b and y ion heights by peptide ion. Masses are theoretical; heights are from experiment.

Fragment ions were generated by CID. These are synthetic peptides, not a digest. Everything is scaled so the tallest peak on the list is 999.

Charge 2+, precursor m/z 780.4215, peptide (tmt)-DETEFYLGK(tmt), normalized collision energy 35
345.197 | 350 <b1>
376.276 | 270 <y1>
433.297 | 959 <y2>
474.240 | 559 <b2>
546.381 | 659 <y3>
575.287 | 220 <b3>
704.330 | 999 <b4>
709.445 | 749 <y4>
851.398 | 679 <b5>
856.513 | 759 <y5>
985.556 | 310 <y6>
1014.462 | 889 <b6>
1086.603 | 699 <y7>
1127.546 | 659 <b7>
1184.567 | 220 <b8>
1215.646 | 310 <y8>

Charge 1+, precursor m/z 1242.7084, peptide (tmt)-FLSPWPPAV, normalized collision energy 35
377.239 | 30 <b1>
383.229 | 90 <y4>
490.323 | 90 <b2>
577.355 | 270 <b3>
666.361 | 50 <y6>
674.407 | 20 <b4>
753.393 | 50 <y7>
860.487 | 999 <b5>
957.540 | 50 <b6>
1125.629 | 210 <b8>

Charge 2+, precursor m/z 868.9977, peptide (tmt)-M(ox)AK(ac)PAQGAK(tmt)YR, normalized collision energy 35
338.182 | 20 <y2>
377.206 | 70 <b1>
412.253 | 10 <y5^2>
448.243 | 30 <b2>
511.801 | 20 <y7^2>
521.781 | 10 <b8^2>
560.327 | 60 <y8^2>
618.348 | 300 <b3>
645.380 | 50 <y9^2>
680.899 | 90 <y10^2>
695.440 | 40 <y3>
700.410 | 30 <b9^2>
715.401 | 20 <b4>
766.477 | 60 <y4>
781.942 | 40 <b10^2>
786.438 | 60 <b5>
823.499 | 130 <y5>
914.497 | 30 <b6>
951.557 | 60 <y6>
1022.594 | 40 <y7>
1042.555 | 20 <b8>
1119.647 | 999 <y8>
1289.753 | 120 <y9>
1360.790 | 170 <y10>
1562.876 | 40 <b10>

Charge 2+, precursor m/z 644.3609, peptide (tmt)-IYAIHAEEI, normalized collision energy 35
414.252 | 210 <b5^2>
449.771 | 170 <b6^2>
461.224 | 10 <y4>
506.318 | 10 <b2>
514.292 | 340 <b7^2>
577.355 | 50 <b3>
578.814 | 999 <b8^2>
598.283 | 60 <y5>
690.439 | 200 <b4>
827.498 | 90 <b5>
898.535 | 50 <b6>
1027.577 | 10 <b7>

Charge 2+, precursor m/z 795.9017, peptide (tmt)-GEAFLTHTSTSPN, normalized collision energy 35
230.114 | 30 <y2>
287.192 | 10 <b1>
317.146 | 20 <y3>
416.234 | 20 <b2>
479.235 | 30 <y9^2>
487.271 | 30 <b3>
493.269 | 90 <b7^2>
505.225 | 10 <y5>
543.793 | 130 <b8^2>
587.309 | 90 <b9^2>
588.288 | 10 <y11^2>
606.273 | 60 <y6>
634.340 | 50 <b4>
637.833 | 130 <b10^2>
681.349 | 220 <b11^2>
729.875 | 999 <b12^2>
743.332 | 50 <y7>
747.424 | 100 <b5>
844.380 | 30 <y8>
848.472 | 120 <b6>
957.464 | 30 <y9>
985.530 | 120 <b7>
1086.578 | 80 <b8>
1173.610 | 20 <b9>
1175.569 | 10 <y11>
1274.658 | 30 <b10>
1361.690 | 80 <b11>

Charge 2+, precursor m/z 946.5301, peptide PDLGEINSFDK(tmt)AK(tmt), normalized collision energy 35
376.276 | 290 <y1>
447.313 | 230 <y2>
577.353 | 10 <y6^2>
625.319 | 20 <b6>
634.374 | 10 <y7^2>
723.377 | 20 <b11^2>
739.362 | 30 <b7>
755.438 | 20 <y9^2>
758.896 | 190 <b12^2>
783.948 | 40 <y10^2>
804.571 | 999 <y3>
826.394 | 50 <b8>
840.490 | 50 <y11^2>
898.004 | 719 <y12^2>
919.598 | 150 <y4>
973.463 | 40 <b9>
1066.666 | 20 <y5>
1088.490 | 400 <b10>
1153.698 | 10 <y6>
1445.747 | 100 <b11>
1516.785 | 120 <b12>

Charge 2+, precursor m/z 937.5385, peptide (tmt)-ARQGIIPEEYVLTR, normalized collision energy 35
276.167 | 20 <y2>
301.207 | 60 <b1>
389.251 | 50 <y3>
457.308 | 190 <b2>
483.308 | 10 <b7^2>
488.319 | 50 <y4>
547.830 | 90 <b8^2>
585.367 | 80 <b3>
612.351 | 410 <b9^2>
642.388 | 60 <b4>
651.382 | 999 <y5>
693.883 | 879 <b10^2>
709.388 | 20 <y12^2>
743.417 | 909 <b11^2>
755.473 | 190 <b5>
780.425 | 839 <y6>
787.438 | 170 <y13^2>
799.959 | 559 <b12^2>
850.483 | 470 <b13^2>
868.557 | 679 <b6>
909.468 | 330 <y7>
965.609 | 30 <b7>
1006.520 | 709 <y8>
1094.652 | 809 <b8>
1119.604 | 230 <y9>
1223.695 | 899 <b9>
1232.688 | 90 <y10>
1289.710 | 360 <y11>
1386.758 | 150 <b10>
1417.769 | 390 <y12>
1485.826 | 220 <b11>
1573.870 | 20 <y13>
1598.910 | 160 <b12>
1699.958 | 440 <b13>

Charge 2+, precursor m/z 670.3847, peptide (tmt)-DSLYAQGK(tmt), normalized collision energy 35
345.197 | 425 <b1>
376.276 | 200 <y1>
432.229 | 425 <b2>
433.297 | 524 <y2>
498.290 | 25 <y7^2>
545.313 | 549 <b3>
561.356 | 450 <y3>
632.393 | 749 <y4>
708.377 | 999 <b4>
779.414 | 450 <b5>
795.456 | 724 <y5>
907.472 | 425 <b6>
908.540 | 325 <y6>
964.494 | 175 <b7>
995.572 | 649 <y7>

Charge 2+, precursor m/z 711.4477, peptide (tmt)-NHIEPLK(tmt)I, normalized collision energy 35
344.213 | 220 <b1>
362.203 | 10 <b4^2>
410.729 | 10 <b5^2>
467.271 | 30 <b6^2>
471.315 | 10 <y6^2>
481.272 | 509 <b2>
489.360 | 110 <y2>
539.845 | 60 <y7^2>
594.356 | 470 <b3>
602.444 | 110 <y3>
645.900 | 659 <b7^2>
699.497 | 999 <y4>
723.399 | 509 <b4>
820.451 | 20 <b5>
828.539 | 519 <y5>
933.536 | 90 <b6>
941.623 | 320 <y6>
1078.682 | 220 <y7>

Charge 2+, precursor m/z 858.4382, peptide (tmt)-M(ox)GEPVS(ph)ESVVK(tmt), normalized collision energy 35
376.276 | 889 <y1>
377.206 | 300 <b1>
434.227 | 60 <b2>
475.344 | 340 <y2>
479.246 | 20 <y6^2>
528.781 | 50 <y7^2>
563.270 | 999 <b3>
574.413 | 130 <y3>
577.307 | 40 <y8^2>
641.828 | 30 <y9^2>
660.322 | 50 <b4>
661.445 | 390 <y4>
670.339 | 130 <y10^2>
759.391 | 210 <b5>
790.487 | 559 <y5>
926.389 | 20 <b6>
957.486 | 380 <y6>
1055.432 | 699 <b7>
1056.554 | 689 <y7>
1142.464 | 40 <b8>
1153.607 | 739 <y8>
1241.532 | 180 <b9>
1282.649 | 20 <y9>
1339.671 | 90 <y10>
1340.601 | 390 <b10>